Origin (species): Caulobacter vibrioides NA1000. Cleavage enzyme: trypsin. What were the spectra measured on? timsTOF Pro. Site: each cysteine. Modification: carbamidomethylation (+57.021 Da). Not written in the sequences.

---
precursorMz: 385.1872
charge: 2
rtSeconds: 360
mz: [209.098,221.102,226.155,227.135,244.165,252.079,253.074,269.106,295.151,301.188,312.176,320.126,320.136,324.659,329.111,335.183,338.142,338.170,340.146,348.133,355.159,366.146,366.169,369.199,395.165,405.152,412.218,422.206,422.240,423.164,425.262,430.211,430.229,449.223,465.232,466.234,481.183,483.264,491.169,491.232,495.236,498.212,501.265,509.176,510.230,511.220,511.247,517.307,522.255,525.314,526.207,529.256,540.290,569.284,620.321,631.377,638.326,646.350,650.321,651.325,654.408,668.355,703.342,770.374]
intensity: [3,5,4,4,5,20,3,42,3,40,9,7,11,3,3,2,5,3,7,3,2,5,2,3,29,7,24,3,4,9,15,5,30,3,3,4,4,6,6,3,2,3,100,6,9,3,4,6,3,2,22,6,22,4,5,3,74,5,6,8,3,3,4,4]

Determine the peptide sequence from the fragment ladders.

The precursor ion at m/z 385.1872 carries charge 2+, so its neutral mass is 768.360 Da.

y series from the C-terminal end, starting value H2O + H+ (19.018):
y2 244.165: +225.147 = a mass that would fit K + P
y3 301.188: +57.023 = G
y4 430.229: +129.041 = E
y5 501.265: +71.036 = A
y6 638.326: +137.061 = H
MH+ minus the last y ion: 131.04 = M

b series, reading in from the N-terminus, initial value a proton (1.007):
b2 269.106: +268.099 = a mass that would fit H + M
b3 340.146: +71.040 = A
b(n) 526.207: +186.061 = a mass that would fit W, or A + D, or E + G
(MH+ - H2O) less the final b ion: 225.15 = a mass that would fit K + P

Result: MHAEG<225.147>, incomplete where a mass is shown.

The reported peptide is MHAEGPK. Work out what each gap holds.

The gap of 225.147 is PK, calculated 225.148.
Total: 768.359 Da calculated, 768.360 Da from the precursor.

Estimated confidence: 0.99
Peak annotations:
- y2, 244.165
- y3, 301.188
- y4, 430.229
- y5, 501.265
- y6, 638.326
- b2, 269.106
- b3, 340.146
- b5, 526.207
- y2-H2O, 226.155
- y4-H2O, 412.218
- a5, 498.212
- internal-AEGP, 355.159
- internal-HAEG, 395.165